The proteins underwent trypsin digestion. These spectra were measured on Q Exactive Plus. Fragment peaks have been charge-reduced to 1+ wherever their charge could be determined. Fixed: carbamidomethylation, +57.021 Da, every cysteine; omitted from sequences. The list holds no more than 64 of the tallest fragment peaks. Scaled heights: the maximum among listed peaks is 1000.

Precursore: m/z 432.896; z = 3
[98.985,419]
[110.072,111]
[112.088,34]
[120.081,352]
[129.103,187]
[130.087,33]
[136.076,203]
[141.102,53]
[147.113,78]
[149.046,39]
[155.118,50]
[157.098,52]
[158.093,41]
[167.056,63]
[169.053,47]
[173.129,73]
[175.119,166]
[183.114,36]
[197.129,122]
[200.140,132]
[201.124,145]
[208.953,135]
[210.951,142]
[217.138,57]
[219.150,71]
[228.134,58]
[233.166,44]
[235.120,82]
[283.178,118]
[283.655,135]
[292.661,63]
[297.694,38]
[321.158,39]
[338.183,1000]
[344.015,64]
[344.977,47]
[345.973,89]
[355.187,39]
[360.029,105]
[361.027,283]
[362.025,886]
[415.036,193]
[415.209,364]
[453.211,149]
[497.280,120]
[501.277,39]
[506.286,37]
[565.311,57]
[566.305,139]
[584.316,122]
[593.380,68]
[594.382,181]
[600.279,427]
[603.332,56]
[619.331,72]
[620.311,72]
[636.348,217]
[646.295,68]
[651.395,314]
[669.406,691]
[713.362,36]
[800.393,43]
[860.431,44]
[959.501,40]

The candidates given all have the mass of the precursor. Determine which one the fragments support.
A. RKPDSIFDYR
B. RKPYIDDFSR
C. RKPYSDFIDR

Choice A, RKPDSIFDYR.

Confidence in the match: high
Assigned peaks: y1 +R = 175.119 | y2 +Y = 338.183 | y3 +D = 453.211 | y4 +F = 600.279 | y5 +I = 713.362 | y6 +S = 800.393 | b4 = 497.280 | b5 +S = 584.316 | b5 2+ = 292.661 | b8 +IFD = 959.501 | y1-NH3 = 158.093 | y2-NH3 = 321.158 | b5-H2O = 566.305 | b5-H2O 2+ = 283.655 | Imm-R-NH3 = 112.088 | Imm-F = 120.081 | Imm-Y = 136.076